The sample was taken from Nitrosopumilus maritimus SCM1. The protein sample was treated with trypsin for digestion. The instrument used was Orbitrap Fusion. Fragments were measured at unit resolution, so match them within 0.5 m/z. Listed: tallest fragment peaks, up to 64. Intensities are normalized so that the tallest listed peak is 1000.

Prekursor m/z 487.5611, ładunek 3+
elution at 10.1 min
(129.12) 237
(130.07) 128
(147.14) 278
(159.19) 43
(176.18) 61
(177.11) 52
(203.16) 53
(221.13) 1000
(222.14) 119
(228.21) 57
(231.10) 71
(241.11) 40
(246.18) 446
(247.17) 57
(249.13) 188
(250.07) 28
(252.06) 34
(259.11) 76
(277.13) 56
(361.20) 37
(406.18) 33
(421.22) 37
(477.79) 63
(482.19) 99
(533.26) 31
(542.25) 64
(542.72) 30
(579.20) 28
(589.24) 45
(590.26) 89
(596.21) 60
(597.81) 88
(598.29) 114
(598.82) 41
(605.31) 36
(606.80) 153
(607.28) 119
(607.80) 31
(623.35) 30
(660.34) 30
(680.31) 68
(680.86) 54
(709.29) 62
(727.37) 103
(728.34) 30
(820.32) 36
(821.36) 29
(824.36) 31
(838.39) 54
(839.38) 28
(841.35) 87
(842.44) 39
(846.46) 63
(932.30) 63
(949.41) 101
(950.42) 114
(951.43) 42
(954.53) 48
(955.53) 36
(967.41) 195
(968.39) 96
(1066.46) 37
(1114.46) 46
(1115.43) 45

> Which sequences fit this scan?
- TFEELNHNDDVK: near certain

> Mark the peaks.
129.12 (y1-H2O) | 147.14 (y1) | 221.13 (a2) | 228.21 (y2-H2O) | 231.10 (b2-H2O) | 246.18 (y2) | 249.13 (b2) | 361.20 (y3) | 421.22 (y7 2+) | 477.79 (y8 2+) | 590.26 (y5) | 597.81 (y10-H2O 2+) | 606.80 (y10 2+) | 680.31 (y11 2+) | 709.29 (y6-H2O) | 727.37 (y6) | 728.34 (y6 M+1) | 824.36 (y7-NH3) | 841.35 (y7) | 842.44 (y7 M+1) | 954.53 (y8) | 955.53 (y8 M+1) | 967.41 (b8-H2O) | 968.39 (b8-H2O M+1) | 1066.46 (y9-NH3)

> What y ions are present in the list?
y1, y2, y3, y5, y6, y7, y8, y10 and y11.

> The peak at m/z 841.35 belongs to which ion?
The identity of the m/z 841.35 peak is y7: the last 7 residues (NHNDDVK), charge 1+.

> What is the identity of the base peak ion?
The peak at m/z 221.13 is assigned to a2, which represents the first 2 residues (TF), charge 1+, minus CO.